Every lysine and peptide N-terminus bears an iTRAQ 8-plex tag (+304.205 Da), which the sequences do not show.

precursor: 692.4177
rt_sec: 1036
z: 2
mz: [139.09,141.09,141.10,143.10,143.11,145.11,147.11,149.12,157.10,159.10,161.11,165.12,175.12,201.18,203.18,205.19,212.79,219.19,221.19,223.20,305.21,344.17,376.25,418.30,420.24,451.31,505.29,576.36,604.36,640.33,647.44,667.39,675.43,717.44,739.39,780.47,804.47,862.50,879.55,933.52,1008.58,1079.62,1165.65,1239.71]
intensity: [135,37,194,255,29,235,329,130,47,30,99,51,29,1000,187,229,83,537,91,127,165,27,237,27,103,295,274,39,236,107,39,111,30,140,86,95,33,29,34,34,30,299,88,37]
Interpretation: AEVISEK
Match probability: 99%
Modified residues: only the fixed ones | Theoretical neutral mass: 1382.8231 Da | Error: -1.6 ppm | Cleavages seen: 6 of 6 | Source protein: Heteroous nuclear ribonucleoprotein A0 (A0A3Q1G381) | Position in protein: 126-132 | Protein's organism: Acanthochromis polyacanthus | Measured neutral mass: 1382.821 Da | Stretches of unproven order: none
Fragment annotation: [(451.31, "y1"), (505.29, "b2"), (376.25, "b1"), (604.36, "b3"), (305.21, "cleaved tag"), (717.44, "b4"), (667.39, "y3"), (780.47, "y4"), (576.36, "a3"), (879.55, "y5"), (933.52, "b6"), (804.47, "b5"), (1008.58, "y6"), (862.50, "y5-NH3")]

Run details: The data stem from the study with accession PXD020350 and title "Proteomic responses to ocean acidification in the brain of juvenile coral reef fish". The sample was sourced from Acanthochromis polyacanthus. The sample: material: whole brain; time: juvenile, 5 weeks old; extract: protein, tryptic peptides, SCX fractionated; mixed channels: control and elevated CO2 (short-term, long-term, inter-generational) for sensitive and tolerant parental phenotypes. Cleaved with trypsin. Source instrument: Q Exactive HF.